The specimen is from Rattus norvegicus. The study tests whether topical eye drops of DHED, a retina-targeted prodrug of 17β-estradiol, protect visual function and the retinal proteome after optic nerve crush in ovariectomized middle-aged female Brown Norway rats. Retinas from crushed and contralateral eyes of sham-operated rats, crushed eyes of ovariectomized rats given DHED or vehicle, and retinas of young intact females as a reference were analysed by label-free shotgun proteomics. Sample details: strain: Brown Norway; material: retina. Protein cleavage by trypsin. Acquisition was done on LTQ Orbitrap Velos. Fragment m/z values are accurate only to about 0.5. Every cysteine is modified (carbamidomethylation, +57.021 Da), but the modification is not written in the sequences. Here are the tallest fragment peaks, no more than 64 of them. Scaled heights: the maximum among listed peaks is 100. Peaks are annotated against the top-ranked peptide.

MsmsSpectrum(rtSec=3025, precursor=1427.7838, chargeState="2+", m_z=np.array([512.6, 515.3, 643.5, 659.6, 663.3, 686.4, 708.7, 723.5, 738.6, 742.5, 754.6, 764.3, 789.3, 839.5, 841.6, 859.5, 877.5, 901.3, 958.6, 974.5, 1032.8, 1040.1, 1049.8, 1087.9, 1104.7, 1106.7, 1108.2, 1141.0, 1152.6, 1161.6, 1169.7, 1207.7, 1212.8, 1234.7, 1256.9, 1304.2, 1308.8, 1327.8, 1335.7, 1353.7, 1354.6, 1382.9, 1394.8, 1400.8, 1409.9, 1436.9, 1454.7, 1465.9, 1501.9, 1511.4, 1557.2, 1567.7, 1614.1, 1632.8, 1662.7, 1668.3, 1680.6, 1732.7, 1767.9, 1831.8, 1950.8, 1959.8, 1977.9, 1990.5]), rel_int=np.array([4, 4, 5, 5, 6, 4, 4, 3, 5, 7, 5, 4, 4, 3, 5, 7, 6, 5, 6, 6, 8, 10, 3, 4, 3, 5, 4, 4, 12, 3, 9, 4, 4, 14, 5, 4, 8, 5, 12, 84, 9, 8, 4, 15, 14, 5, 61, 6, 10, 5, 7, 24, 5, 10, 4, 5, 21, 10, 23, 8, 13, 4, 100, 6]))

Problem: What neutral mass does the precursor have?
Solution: Computed: 2853.553 Da. Method: (m/z − 1.00728) × 2.

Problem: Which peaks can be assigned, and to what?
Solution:
1169.7 y12
1353.7 y14 +PS
1454.7 y15 +T
1567.7 y16 +I
1680.6 y17 +L
1767.9 y18 +S
1977.9 y20 +PI
1040.1 y21^2+ +T
1104.7 y22^2+ +E
1234.7 y24^2+ +FI
1327.8 y26^2+ +SV
877.5 b8
974.5 b9 +P
1400.8 b13
1501.9 b14 +T
1950.8 b19
686.4 y7-H2O
1152.6 y12-NH3
1335.7 y14-H2O
1662.7 y17-H2O
859.5 b8-H2O
1382.9 b13-H2O
1354.6 y14 iso1

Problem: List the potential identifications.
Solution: LSSVFIETPISLITPSHGASLSLGSNVK
Match confidence: confident

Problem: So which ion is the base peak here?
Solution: mz=1977.9; ion=y20; description=the last 20 residues (PISLITPSHGASLSLGSNVK), charge 1+

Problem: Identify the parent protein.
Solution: Filensin (Bfsp1, Q02435), residues 313 to 340.

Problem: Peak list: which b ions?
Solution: b8, b9, b13, b14 and b19.